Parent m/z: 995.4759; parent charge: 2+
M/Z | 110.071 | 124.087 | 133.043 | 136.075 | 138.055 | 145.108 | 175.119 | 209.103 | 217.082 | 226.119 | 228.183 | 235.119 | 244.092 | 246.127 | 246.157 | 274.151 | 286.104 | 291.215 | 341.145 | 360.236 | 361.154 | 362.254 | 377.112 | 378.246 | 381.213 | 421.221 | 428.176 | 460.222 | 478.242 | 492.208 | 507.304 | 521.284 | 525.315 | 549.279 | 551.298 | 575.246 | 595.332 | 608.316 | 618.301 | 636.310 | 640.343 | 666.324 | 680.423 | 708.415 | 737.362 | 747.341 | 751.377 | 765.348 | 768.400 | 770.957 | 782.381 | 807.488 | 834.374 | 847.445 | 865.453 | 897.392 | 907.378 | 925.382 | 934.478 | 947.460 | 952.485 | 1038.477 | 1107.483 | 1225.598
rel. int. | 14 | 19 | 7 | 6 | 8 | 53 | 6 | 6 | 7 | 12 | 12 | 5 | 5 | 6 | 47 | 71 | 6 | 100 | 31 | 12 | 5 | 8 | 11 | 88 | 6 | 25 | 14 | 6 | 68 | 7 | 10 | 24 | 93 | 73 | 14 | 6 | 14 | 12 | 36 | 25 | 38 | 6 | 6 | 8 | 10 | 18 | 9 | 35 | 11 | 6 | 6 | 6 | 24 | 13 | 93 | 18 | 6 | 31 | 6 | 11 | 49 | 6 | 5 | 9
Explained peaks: 133.043 is C(cam) immonium; 145.108 is intact tag; 217.082 is internal-SE; 226.119 is internal-PQ; 244.092 is internal-QD; 246.157 is a1; 274.151 is b1; 291.215 is y1; 341.145 is internal-PQD; 360.236 is y2-H2O; 361.154 is internal-C(cam)IS; 377.112 is internal-SEC(cam); 378.246 is y2; 421.221 is b2; 428.176 is internal-SPQD; 478.242 is b3; 507.304 is y3-H2O; 521.284 is a4; 525.315 is y3; 549.279 is b4; 575.246 is internal-PQDFS; 608.316 is a5; 618.301 is b5-H2O; 636.310 is b5; 640.343 is y4; 737.362 is a6; 747.341 is b6-H2O; 751.377 is y5-NH3; 765.348 is b6; 768.400 is y5; 847.445 is y6-H2O; 865.453 is y6; 897.392 is a7; 907.378 is b7-H2O; 925.382 is b7; 934.478 is y7-H2O; 952.485 is y7; 1038.477 is b8; 1107.483 is b9-H2O; 1225.598 is y9
Candidate peptides: {"(itraq4)-EFGASEC(cam)ISPQDFSK(itraq4)": "99%"}
PTMs: an iTRAQ 4-plex tag on the N-terminus, carbamidomethylation on C7 and an iTRAQ 4-plex tag on K15 | Mass error: -1.0 ppm | Intensity explained: 85% | Cleavages seen: 14 of 14 | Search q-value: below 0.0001 | From protein: Alcohol dehydrogenase class-3 (Adh5, P28474) | Species: Mus musculus | Neutral mass: 1988.937 Da | Stretches of unproven order: none

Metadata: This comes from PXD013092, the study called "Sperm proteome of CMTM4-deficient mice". Species: Mus musculus. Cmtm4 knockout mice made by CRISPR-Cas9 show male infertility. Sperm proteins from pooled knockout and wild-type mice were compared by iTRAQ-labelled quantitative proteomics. Conditions of this sample: material: sperm; itraq mix: Cmtm4 knockout and wild type. The digesting enzyme was trypsin. Instrument of acquisition: Q Exactive.